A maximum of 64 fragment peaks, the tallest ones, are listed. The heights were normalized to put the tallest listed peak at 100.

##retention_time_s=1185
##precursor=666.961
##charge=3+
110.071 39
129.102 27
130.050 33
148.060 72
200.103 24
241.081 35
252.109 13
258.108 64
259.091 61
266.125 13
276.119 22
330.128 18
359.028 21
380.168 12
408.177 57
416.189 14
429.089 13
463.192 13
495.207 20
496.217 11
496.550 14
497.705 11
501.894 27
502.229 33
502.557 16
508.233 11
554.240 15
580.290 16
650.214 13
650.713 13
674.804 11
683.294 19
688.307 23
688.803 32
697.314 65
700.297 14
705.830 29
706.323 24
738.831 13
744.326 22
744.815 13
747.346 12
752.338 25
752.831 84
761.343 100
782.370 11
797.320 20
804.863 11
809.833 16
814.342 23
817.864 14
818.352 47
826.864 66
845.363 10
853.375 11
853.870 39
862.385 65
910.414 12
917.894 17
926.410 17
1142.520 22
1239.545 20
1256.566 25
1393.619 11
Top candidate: QGNRDENQSINHQMAQE, 0.99
Modifications: none
Formula: C77H123N29O32S
Monoisotopic mass: 1997.8610 Da
Intensity explained: 66%
Cleavages seen: 9 of 16
Taxon: Homo sapiens
Measured neutral mass: 1997.861 Da
Labelled peaks:
- b13++, 761.343
- b13-NH3++, 752.831
- y1, 148.060
- b14++, 826.864
- b12++, 697.314
- b15++, 862.385
- y2-H2O, 258.108
- y2-NH3, 259.091
- b14-NH3++, 818.352
- Imm-H, 110.071
- b15-NH3++, 853.870
- y1-H2O, 130.050
- b12-NH3++, 688.803
- b11, 1256.566
- b13-H2O++, 752.338
- internal AQ, 200.103
- b7, 814.342
- b12-H2O++, 688.307
- y2, 276.119
- b10, 1142.520
- b7-NH3, 797.320
- b11-NH3, 1239.545
- y3-NH3, 330.128
- b16-NH3++, 917.894
- b16++, 926.410
- b14-H2O++, 817.864
- b6, 700.297
- internal NH, 252.109
- b8-NH3++, 463.192
- internal HQ, 266.125
- internal NHQ, 380.168
- b15-H2O++, 853.375
- b12, 1393.619

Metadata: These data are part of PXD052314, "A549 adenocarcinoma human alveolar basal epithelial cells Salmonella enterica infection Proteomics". Species listed for the study: Escherichia coli and Homo sapiens. Conditions of this sample: strain: A549; material: cells. Prep note: protease digestion skipped. Acquired on Orbitrap Exploris 480 with HCD.